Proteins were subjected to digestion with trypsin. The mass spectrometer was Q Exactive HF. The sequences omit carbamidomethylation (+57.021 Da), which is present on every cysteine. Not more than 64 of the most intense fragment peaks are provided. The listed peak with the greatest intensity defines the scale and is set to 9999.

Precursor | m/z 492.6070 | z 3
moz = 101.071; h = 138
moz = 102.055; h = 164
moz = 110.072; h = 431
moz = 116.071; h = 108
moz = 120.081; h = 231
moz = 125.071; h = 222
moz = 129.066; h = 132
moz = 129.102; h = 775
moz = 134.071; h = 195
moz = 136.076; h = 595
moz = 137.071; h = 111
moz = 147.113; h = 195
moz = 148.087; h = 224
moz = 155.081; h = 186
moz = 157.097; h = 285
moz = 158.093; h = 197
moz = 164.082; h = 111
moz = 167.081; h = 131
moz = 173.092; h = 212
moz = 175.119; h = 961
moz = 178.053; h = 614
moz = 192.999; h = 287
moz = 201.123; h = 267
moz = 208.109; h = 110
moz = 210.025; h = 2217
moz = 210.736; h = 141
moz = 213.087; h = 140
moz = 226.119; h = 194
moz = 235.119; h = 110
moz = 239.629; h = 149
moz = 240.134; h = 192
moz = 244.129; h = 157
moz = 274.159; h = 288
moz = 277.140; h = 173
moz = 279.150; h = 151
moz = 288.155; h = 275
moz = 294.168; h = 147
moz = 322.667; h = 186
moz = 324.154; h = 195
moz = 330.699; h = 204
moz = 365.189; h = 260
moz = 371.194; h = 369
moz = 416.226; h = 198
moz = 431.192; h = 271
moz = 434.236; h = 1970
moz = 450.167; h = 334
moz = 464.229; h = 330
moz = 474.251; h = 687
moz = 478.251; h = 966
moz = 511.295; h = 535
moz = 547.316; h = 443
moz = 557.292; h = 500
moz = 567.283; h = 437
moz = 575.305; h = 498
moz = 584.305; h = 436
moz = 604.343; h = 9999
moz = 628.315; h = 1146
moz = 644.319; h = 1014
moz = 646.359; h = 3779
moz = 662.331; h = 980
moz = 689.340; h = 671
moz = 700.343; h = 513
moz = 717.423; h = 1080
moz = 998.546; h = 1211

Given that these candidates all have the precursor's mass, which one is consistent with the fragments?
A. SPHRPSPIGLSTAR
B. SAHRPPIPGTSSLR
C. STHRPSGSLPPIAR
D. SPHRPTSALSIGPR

It's A: SPHRPSPIGLSTAR. b and y ions matched to peaks: 13 for A, 1 for B, 1 for C and 8 for D.

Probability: 99%
Fragment ions:
604.343 y6+
646.359 y12++
434.236 y4+
998.546 y10+
717.423 y7+
644.319 b6-H2O+
662.331 b6+
478.251 b4+
175.119 y1+
557.292 b5-H2O+
575.305 b5+
547.316 y5+
110.072 Imm-H
371.194 b7-H2O++
274.159 y5++
157.097 a2+
288.155 b5++
201.123 int(LS)
173.092 int(TA)
416.226 y4-H2O+
158.093 y1-NH3+
155.081 int(TA-H2O)
322.667 b6-H2O++
279.150 b5-H2O++
239.629 b4++
294.168 int(HR)
167.081 b2-H2O+
235.119 int(PH)